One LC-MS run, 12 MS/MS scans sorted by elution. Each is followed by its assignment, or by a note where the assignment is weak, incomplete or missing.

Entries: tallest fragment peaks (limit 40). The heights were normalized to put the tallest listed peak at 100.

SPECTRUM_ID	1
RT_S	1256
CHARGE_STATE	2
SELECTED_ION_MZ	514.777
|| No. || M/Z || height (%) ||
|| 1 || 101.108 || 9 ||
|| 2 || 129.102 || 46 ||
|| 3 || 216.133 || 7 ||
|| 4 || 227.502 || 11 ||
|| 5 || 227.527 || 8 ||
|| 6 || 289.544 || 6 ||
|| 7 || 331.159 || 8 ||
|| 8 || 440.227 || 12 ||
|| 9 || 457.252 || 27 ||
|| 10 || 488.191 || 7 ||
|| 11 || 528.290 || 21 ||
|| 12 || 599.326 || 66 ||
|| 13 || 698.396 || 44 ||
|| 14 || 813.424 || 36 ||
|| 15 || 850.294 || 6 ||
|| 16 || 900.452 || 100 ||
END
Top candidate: KSDVAAPQGR
Match confidence: almost certain
Assignments:
101.108 → a1
216.133 → b2
331.159 → b3
440.227 → y4-NH3
457.252 → y4
528.290 → y5
599.326 → y6
698.396 → y7
813.424 → y8
900.452 → y9

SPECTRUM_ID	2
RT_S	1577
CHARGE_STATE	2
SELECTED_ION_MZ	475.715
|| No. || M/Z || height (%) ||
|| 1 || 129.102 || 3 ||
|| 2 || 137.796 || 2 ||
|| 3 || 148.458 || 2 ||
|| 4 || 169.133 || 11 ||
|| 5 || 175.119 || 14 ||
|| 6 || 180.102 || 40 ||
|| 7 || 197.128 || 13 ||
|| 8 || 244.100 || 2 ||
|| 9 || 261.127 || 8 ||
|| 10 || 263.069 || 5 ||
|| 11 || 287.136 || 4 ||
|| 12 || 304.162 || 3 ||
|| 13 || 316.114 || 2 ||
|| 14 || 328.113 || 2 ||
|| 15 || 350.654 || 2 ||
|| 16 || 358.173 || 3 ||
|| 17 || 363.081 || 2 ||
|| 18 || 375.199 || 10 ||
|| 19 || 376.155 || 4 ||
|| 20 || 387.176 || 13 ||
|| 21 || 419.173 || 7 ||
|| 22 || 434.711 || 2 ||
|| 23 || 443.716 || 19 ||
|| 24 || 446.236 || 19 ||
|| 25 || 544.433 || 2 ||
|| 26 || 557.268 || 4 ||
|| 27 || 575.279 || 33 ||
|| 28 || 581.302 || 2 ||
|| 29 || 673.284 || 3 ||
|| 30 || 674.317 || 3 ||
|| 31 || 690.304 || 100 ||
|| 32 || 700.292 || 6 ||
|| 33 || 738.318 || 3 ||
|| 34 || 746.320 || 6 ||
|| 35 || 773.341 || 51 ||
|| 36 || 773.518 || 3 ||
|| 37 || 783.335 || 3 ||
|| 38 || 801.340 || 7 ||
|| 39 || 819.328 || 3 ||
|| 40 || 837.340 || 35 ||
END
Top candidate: IM[Oxidation]DEAAER
Match confidence: almost certain
Assignments:
175.119 → y1
197.128 → b2-CH4SO
261.127 → b2
263.069 → internal M[Oxidation]D
287.136 → y2-NH3
304.162 → y2
316.114 → internal DEA
358.173 → y3-NH3
375.199 → y3
376.155 → b3
387.176 → y7-CH4SO^2+
419.173 → y7^2+
443.716 → p-CH4SO^2+
446.236 → y4
557.268 → y5-H2O
575.279 → y5
673.284 → y6-NH3
690.304 → y6
773.341 → y7-CH4SO
819.328 → y7-H2O
837.340 → y7

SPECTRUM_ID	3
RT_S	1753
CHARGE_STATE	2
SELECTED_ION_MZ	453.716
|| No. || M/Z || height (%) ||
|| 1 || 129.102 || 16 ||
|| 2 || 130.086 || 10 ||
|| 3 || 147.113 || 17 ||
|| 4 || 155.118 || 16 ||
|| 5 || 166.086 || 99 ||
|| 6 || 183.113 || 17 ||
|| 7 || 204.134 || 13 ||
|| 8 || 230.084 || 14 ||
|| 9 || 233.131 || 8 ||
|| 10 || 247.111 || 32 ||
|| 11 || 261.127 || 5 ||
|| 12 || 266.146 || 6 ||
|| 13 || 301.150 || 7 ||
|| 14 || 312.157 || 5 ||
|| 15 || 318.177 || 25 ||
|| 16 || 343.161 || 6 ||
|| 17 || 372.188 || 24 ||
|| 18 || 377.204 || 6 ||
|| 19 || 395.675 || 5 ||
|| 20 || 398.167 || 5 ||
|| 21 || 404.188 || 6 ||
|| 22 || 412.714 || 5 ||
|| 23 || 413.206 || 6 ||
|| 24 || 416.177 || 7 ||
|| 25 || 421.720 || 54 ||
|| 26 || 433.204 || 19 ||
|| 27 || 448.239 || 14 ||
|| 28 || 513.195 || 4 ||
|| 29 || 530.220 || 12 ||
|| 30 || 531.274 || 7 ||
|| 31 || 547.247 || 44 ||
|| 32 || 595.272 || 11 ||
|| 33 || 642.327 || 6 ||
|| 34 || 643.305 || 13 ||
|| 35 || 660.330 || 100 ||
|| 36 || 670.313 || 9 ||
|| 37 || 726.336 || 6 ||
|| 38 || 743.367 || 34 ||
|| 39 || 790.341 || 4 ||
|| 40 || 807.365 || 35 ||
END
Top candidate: [Gln->pyro-Glu]-QTVM[Oxidation]AETK
Match confidence: highly likely
Assignments:
129.102 → y1-H2O
130.086 → y1-NH3
147.113 → y1
312.157 → b3
377.204 → y3
448.239 → y4
513.195 → b5-NH3
530.220 → b5
531.274 → y5-CH4SO
595.272 → y5
Further peaks fit a co-eluting peptide: VM[Oxidation]LNDNGK/2 at m/z 453.72, with y2 204.134, b2 247.111, y3 318.177, y4 433.204, y5 547.247, y6 660.330, y7 807.365

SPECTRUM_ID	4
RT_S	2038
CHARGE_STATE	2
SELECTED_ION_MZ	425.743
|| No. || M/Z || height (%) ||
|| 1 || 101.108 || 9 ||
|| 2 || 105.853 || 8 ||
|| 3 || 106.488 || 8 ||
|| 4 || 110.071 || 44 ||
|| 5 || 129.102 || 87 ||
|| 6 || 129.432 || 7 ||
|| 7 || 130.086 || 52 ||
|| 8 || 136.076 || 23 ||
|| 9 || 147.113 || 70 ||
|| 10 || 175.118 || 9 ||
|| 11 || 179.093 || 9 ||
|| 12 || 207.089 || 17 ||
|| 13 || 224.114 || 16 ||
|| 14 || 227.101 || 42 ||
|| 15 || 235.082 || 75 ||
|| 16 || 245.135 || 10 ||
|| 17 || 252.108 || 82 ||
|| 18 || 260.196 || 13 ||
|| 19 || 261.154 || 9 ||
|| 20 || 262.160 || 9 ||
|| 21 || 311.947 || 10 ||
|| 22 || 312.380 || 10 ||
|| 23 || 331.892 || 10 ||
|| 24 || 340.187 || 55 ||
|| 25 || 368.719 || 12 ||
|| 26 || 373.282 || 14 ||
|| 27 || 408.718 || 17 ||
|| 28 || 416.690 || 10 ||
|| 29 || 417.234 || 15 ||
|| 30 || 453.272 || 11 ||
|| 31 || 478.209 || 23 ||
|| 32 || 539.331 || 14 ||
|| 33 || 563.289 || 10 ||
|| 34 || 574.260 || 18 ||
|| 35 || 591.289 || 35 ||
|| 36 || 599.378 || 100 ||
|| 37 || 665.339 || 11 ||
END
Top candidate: NHPEIIK
Match confidence: almost certain
Assignments:
101.108 → imm. K
110.071 → imm. H
129.102 → y1-H2O
130.086 → y1-NH3
147.113 → y1
224.114 → a2
227.101 → internal PE
235.082 → b2-NH3
252.108 → b2
260.196 → y2
340.187 → internal PEI
368.719 → y6^2+
373.282 → y3
417.234 → p-NH3^2+
453.272 → internal PEII
478.209 → b4
574.260 → b5-NH3
591.289 → b5
599.378 → y5

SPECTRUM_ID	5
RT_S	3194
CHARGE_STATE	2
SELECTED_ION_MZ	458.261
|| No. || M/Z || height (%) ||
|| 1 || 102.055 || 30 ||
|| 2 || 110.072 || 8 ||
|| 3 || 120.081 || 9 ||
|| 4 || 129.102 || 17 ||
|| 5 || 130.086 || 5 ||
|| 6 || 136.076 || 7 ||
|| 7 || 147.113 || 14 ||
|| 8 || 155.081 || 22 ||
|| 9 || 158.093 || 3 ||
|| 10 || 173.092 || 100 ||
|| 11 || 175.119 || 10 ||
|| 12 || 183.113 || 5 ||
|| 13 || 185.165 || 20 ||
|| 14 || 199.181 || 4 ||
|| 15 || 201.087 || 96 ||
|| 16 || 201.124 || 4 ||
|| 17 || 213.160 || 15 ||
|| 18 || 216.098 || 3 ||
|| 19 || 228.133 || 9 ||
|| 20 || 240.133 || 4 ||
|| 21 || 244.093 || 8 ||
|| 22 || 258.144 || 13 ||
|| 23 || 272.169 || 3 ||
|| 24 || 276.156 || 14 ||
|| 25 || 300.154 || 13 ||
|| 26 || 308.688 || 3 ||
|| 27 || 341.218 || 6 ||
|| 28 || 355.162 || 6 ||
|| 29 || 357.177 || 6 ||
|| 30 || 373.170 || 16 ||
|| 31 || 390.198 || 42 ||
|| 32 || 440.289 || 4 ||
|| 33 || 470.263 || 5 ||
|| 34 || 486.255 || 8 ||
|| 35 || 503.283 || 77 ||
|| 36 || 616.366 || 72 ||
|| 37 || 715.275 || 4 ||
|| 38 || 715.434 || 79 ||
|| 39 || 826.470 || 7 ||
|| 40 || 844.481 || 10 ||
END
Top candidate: AEVILNEK
Match confidence: almost certain
Assignments:
102.055 → imm. E
129.102 → y1-H2O
130.086 → y1-NH3
147.113 → y1
173.092 → a2
185.165 → internal VI-CO
201.087 → b2
213.160 → internal VI
216.098 → internal NE-CO
228.133 → internal LN
244.093 → internal NE
258.144 → y2-H2O
276.156 → y2
300.154 → b3
308.688 → y5^2+
341.218 → internal ILN
357.177 → internal LNE
373.170 → y3-NH3
390.198 → y3
440.289 → internal VILN
470.263 → internal ILNE
486.255 → y4-NH3
503.283 → y4
616.366 → y5
715.434 → y6
826.470 → y7-H2O
844.481 → y7

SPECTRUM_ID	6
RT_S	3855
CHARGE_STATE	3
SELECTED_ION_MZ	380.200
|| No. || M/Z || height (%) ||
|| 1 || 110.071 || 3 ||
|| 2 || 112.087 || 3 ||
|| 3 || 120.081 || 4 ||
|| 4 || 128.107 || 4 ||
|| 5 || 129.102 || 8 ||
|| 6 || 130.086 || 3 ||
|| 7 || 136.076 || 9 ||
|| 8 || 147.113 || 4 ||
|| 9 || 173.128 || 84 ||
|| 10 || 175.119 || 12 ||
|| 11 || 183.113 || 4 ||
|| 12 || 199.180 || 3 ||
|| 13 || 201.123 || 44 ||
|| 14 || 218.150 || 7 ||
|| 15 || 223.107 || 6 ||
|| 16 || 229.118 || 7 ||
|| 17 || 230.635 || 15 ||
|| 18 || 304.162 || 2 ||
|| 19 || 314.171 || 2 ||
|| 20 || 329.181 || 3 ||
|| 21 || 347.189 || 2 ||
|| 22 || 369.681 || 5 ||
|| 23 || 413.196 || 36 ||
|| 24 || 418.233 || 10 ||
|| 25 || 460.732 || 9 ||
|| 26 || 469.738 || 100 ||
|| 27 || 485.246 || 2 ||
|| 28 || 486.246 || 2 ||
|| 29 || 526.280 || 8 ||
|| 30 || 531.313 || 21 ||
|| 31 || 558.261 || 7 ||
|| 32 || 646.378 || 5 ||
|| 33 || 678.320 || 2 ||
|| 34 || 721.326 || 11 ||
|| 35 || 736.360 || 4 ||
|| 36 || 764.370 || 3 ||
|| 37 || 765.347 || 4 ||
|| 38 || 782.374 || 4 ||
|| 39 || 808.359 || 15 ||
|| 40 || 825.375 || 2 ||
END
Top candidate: SLLSYDRER
Match confidence: almost certain
Assignments:
112.087 → imm. R-NH3
136.076 → imm. Y
173.128 → a2
175.119 → y1
183.113 → b2-H2O
201.123 → b2
230.635 → y3^2+
304.162 → y2
369.681 → y5^2+
413.196 → y6^2+
460.732 → y7-H2O^2+
469.738 → y7^2+
526.280 → y8^2+
558.261 → y4-NH3
721.326 → y5-NH3
808.359 → y6-NH3

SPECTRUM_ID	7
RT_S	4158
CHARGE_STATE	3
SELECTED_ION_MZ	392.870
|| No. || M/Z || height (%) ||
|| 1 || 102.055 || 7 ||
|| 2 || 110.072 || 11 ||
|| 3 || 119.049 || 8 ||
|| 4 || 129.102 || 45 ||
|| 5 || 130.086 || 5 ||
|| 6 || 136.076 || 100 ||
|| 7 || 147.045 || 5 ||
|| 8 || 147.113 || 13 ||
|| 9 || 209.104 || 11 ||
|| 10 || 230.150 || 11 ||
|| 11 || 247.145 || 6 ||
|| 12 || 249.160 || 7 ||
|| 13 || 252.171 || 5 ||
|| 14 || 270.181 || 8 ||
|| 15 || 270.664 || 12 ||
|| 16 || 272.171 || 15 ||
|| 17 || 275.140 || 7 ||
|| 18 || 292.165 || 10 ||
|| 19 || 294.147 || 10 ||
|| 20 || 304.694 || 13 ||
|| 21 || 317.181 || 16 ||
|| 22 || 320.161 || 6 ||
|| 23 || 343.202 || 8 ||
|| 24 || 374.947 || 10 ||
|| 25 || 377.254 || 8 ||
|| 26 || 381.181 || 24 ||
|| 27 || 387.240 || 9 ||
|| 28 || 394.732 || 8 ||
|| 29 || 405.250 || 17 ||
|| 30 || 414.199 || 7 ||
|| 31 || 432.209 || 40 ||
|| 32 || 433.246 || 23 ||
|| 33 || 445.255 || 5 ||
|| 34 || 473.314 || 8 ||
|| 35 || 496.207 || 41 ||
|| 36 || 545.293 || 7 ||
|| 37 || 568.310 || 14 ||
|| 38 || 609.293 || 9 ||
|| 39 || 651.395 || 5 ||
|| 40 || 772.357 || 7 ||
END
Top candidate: YKLYLDSM[Oxidation]K
Match confidence: almost certain
Assignments:
129.102 → y1-H2O
130.086 → y1-NH3
136.076 → imm. Y
147.113 → y1
230.150 → y2-CH4SO
275.140 → b2-NH3
292.165 → b2
294.147 → y2
317.181 → y3-CH4SO
377.254 → a3
381.181 → y3
387.240 → b3-H2O
405.250 → b3
432.209 → y4-CH4SO
496.207 → y4
545.293 → y5-CH4SO
568.310 → b4
609.293 → y5
772.357 → y6

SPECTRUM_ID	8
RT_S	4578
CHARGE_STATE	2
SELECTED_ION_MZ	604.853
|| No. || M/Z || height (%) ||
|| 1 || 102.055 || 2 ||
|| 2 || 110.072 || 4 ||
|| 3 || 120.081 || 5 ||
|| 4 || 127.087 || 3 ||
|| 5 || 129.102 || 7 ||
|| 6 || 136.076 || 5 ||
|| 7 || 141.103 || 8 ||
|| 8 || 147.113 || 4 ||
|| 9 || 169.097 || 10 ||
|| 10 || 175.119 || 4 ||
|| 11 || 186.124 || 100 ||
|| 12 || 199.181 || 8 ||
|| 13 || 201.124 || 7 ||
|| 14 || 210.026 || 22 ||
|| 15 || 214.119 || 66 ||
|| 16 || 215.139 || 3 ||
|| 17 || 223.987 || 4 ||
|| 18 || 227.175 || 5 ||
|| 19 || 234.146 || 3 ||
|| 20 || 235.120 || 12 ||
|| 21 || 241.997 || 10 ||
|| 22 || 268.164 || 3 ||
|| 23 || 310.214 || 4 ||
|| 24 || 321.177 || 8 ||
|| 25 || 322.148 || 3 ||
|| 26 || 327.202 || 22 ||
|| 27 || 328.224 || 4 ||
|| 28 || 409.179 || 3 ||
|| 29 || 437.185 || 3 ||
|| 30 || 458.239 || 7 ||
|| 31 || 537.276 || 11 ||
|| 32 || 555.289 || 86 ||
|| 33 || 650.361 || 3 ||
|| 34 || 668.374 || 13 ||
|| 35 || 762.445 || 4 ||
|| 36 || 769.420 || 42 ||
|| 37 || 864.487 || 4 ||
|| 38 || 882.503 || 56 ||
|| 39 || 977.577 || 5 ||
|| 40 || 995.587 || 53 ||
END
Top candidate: NVIITLPHSSK
Match confidence: almost certain
Assignments:
110.072 → imm. H
129.102 → y1-H2O
147.113 → y1
186.124 → a2
199.181 → internal II-CO
214.119 → b2
215.139 → internal IT
227.175 → internal II
234.146 → y2
235.120 → internal PH
310.214 → internal IIT-H2O
321.177 → y3
327.202 → b3
328.224 → internal IIT
458.239 → y4
537.276 → y5-H2O
555.289 → y5
650.361 → y6-H2O
668.374 → y6
769.420 → y7
864.487 → y8-H2O
882.503 → y8
977.577 → y9-H2O
995.587 → y9

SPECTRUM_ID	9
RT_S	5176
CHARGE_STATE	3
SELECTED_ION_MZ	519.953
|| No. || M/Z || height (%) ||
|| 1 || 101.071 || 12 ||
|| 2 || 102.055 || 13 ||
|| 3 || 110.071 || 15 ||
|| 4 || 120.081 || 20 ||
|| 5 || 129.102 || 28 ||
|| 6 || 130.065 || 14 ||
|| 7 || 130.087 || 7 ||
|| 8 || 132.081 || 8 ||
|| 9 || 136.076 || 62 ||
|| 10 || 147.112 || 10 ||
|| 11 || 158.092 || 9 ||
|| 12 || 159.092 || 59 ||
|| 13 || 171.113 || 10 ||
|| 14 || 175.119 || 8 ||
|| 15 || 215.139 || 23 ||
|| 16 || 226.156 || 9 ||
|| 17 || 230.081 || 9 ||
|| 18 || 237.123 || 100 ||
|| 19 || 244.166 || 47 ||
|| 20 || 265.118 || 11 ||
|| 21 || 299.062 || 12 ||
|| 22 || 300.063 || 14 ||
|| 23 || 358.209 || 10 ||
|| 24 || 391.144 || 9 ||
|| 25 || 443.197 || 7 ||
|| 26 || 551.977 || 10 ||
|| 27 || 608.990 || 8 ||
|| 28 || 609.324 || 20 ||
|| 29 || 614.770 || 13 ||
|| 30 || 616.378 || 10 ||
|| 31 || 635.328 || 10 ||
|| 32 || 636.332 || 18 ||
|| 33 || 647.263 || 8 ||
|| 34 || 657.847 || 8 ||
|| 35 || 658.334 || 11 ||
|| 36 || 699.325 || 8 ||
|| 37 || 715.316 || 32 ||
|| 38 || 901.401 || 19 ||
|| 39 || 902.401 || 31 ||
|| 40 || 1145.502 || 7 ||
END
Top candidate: LGQHIGAM[Oxidation]TYLLPK
Match confidence: about even
Assignments:
101.071 → imm. Q
110.071 → imm. H
129.102 → y1-H2O
130.087 → y1-NH3
136.076 → imm. Y
147.112 → y1
171.113 → b2
226.156 → y2-H2O
244.166 → y2
616.378 → y5-NH3
657.847 → b12^2+

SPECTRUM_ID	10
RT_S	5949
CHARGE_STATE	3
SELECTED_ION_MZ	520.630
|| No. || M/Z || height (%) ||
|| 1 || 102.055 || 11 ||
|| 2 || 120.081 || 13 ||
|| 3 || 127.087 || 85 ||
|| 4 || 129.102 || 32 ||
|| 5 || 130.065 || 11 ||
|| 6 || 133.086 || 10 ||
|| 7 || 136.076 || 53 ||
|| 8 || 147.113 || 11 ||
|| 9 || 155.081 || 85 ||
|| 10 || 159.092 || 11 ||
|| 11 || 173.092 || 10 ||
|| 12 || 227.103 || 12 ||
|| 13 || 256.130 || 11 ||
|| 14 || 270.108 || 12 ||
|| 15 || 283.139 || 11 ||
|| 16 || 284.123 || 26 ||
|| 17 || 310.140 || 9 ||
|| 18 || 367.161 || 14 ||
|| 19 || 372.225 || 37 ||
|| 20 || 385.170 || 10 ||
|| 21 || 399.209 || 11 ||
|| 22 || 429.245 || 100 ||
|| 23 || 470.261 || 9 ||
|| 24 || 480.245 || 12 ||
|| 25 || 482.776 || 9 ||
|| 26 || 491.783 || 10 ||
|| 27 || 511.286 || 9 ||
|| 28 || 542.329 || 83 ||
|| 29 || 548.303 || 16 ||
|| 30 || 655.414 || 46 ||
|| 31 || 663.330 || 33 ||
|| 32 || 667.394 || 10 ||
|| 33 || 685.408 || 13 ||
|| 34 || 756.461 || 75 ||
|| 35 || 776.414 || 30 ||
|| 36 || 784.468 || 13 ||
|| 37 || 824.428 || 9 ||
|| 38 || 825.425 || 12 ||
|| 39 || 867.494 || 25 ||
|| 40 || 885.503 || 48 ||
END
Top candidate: KVALWSVLDADKSK
Match confidence: highly likely
Assignments:
129.102 → y1-H2O
147.113 → y1
159.092 → imm. W
548.303 → y5
663.330 → y6
667.394 → b6-H2O
685.408 → b6
776.414 → y7
784.468 → b7

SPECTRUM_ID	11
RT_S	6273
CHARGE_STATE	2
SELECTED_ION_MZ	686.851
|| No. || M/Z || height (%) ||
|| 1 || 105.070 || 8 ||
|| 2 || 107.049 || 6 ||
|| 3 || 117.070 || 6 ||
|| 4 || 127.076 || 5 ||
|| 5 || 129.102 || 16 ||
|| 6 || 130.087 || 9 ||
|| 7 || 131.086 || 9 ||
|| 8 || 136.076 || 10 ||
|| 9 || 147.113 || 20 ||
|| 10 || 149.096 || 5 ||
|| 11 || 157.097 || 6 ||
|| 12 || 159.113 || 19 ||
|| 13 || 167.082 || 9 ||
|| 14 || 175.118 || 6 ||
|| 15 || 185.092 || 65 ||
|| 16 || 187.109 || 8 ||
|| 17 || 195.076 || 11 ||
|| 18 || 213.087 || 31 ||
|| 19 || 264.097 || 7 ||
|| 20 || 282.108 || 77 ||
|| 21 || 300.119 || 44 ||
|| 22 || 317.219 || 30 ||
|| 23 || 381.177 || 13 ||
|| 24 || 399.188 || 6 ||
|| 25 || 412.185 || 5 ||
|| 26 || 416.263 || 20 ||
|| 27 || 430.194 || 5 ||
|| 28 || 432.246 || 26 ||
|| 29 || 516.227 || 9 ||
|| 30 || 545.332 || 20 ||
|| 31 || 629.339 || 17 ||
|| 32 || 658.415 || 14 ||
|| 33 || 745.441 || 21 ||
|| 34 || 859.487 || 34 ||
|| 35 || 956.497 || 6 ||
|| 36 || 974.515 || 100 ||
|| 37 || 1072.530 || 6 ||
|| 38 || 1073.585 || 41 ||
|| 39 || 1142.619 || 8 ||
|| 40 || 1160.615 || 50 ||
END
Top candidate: DPSVDNSLLDGIK
Match confidence: almost certain
Assignments:
129.102 → y1-H2O
130.087 → y1-NH3
147.113 → y1
159.113 → internal SV-CO
185.092 → a2
187.109 → internal SV
195.076 → b2-H2O
213.087 → b2
282.108 → b3-H2O
300.119 → b3
317.219 → y3
381.177 → b4-H2O
399.188 → b4
430.194 → internal DNSL
432.246 → y4
545.332 → y5
629.339 → y12^2+
658.415 → y6
745.441 → y7
859.487 → y8
956.497 → y9-H2O
974.515 → y9
1073.585 → y10
1160.615 → y11

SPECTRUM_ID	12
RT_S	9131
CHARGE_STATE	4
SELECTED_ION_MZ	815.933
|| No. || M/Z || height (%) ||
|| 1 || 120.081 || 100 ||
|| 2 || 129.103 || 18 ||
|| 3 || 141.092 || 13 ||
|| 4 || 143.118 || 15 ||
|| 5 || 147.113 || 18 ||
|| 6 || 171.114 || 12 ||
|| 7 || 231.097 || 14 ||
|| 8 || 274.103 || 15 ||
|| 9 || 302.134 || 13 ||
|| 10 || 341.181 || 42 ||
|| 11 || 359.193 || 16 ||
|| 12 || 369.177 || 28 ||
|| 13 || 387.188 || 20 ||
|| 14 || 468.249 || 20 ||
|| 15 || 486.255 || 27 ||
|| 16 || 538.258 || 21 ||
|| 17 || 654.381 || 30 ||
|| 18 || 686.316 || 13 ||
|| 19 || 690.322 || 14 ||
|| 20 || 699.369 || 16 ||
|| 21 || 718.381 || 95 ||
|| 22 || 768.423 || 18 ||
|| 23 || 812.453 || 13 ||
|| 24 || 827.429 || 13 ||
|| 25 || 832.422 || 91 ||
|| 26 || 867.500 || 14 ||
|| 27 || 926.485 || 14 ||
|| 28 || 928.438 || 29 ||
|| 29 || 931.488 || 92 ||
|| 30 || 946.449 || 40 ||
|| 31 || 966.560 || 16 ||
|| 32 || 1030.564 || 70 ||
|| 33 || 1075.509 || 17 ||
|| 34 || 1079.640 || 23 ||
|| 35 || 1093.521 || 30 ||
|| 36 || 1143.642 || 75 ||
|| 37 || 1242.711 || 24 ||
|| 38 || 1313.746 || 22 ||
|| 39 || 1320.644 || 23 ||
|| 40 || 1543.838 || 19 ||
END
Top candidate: ESGIVSTGNTFVAGVGAGITEAVLVVNPM[Oxidation]EVVK
Match confidence: highly likely
Assignments:
120.081 → imm. F
129.103 → y1-H2O
143.118 → internal GI-CO
147.113 → y1
171.114 → internal GI
231.097 → internal TE
274.103 → b3
302.134 → internal TEA
359.193 → a4
369.177 → b4-H2O
387.188 → b4
468.249 → b5-H2O
486.255 → b5
654.381 → y6-CH4SO
718.381 → y6
768.423 → y7-CH4SO
832.422 → y7
928.438 → b10-H2O
931.488 → y8
946.449 → b10
966.560 → y9-CH4SO
1030.564 → y9
1075.509 → b11-H2O
1079.640 → y10-CH4SO
1093.521 → b11
1143.642 → y10
1242.711 → y11
1313.746 → y12
1320.644 → b14
1543.838 → y14

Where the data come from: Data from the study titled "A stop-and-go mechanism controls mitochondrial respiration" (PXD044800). The sample was obtained from Saccharomyces cerevisiae. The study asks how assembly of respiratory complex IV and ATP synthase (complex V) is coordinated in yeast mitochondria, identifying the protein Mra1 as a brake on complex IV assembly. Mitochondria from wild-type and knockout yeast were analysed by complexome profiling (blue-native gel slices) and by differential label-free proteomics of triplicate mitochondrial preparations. Sample conditions: material: mitochondria. The digesting enzyme was trypsin. Mass spectrometer used: Orbitrap Exploris 480.